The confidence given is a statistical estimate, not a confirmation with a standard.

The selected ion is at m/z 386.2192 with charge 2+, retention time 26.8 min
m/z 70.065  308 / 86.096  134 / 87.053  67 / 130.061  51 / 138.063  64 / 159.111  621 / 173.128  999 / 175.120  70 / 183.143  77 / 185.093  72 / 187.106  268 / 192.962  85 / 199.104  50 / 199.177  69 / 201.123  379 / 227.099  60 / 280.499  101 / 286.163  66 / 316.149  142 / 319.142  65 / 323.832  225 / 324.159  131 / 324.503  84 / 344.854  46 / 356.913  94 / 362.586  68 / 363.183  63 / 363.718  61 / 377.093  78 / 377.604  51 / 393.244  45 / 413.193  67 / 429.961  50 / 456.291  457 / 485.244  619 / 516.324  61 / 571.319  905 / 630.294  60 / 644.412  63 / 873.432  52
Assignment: ISDPAIR (weak)
Peak assignments:
  70.065 imm P
  86.096 imm L/I
  173.128 a(2)
  175.120 y(1)
  201.123 b(2)
  286.163 y(5)++
  316.149 b(3)
  456.291 y(4)
  571.319 y(5)

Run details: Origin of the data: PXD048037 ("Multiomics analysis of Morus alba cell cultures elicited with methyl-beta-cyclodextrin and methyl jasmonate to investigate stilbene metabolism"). The sample under study is from Morus alba. Sample conditions: material: suspension culture cells; extract: total protein, phenol extraction, tryptic digest; time: 24 h. The peptides result from digestion with trypsin. MS/MS on 6550 iFunnel Q-TOF LC/MS, fragmentation by CID.